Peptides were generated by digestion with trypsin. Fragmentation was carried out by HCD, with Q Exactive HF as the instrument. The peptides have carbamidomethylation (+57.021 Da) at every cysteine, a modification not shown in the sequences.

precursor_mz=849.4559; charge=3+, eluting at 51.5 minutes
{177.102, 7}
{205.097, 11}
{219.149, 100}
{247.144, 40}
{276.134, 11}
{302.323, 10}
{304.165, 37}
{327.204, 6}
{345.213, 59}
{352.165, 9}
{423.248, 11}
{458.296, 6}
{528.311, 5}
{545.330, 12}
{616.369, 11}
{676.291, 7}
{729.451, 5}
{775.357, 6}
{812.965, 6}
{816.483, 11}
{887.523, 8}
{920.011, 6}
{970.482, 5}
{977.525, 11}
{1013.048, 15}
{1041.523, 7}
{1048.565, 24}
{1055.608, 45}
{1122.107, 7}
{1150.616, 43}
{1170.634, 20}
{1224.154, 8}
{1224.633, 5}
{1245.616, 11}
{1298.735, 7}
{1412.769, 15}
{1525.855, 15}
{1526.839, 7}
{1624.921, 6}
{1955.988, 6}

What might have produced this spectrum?
* VFGFAADDVVLNKDPAASLASLPTK (confidence 0.99)

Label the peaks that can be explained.
177.102 [int(FG-CO)]; 205.097 [int(FG)]; 219.149 [a2+]; 247.144 [b2+]; 276.134 [int(GFA)]; 304.165 [b3+]; 327.204 [y3-H2O+]; 345.213 [y3+]; 352.165 [int(FGF)]; 458.296 [y4+]; 528.311 [y11++]; 545.330 [y5+]; 616.369 [y6+]; 729.451 [y7+]; 812.965 [y16++]; 816.483 [y8+]; 887.523 [y9+]; 920.011 [y18++]; 977.525 [y19++]; 1013.048 [y20++]; 1048.565 [y21++]; 1055.608 [y11+]; 1122.107 [y22++]; 1150.616 [y23++]; 1170.634 [y12+]; 1224.154 [y24++]; 1298.735 [y13+]; 1412.769 [y14+]; 1525.855 [y15+]; 1624.921 [y16+]

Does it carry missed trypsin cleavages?
Count: 1. Location: after K13.

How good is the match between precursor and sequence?
Calculation gives m/z 849.4549, hence an error of +1.2 ppm.